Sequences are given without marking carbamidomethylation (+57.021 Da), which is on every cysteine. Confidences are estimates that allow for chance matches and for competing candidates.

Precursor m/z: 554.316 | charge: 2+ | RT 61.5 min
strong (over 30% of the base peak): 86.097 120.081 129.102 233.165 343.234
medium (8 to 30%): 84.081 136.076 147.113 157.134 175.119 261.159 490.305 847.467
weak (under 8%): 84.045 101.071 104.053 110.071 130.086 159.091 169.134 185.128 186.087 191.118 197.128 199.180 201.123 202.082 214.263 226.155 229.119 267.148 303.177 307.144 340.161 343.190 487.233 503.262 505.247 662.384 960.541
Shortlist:
  FLGQATFPVK 0.99
Mods: none
Chemical formula: C54H82N12O13
Theoretical neutral mass: 1106.6124 Da
Bonds covered: 6 of 9
Explained peaks: 84.05 [imm(Q-NH3)], 84.08 [imm(K-NH3)], 86.10 [imm(L/I)], 101.07 [imm(Q)], 120.08 [imm(F)], 129.10 [y1-H2O], 130.09 [y1-NH3], 147.11 [y1], 169.13 [PV-CO internal], 186.09 [GQ internal], 197.13 [PV internal], 233.17 [a2], 261.16 [b2], 343.23 [y3], 490.31 [y4], 662.38 [y6], 847.47 [y8], 960.54 [y9]

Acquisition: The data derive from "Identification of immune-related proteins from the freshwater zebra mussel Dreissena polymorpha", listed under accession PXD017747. This sample is of Dreissena polymorpha origin. The sample was digested using trypsin. Recorded on Q Exactive HF.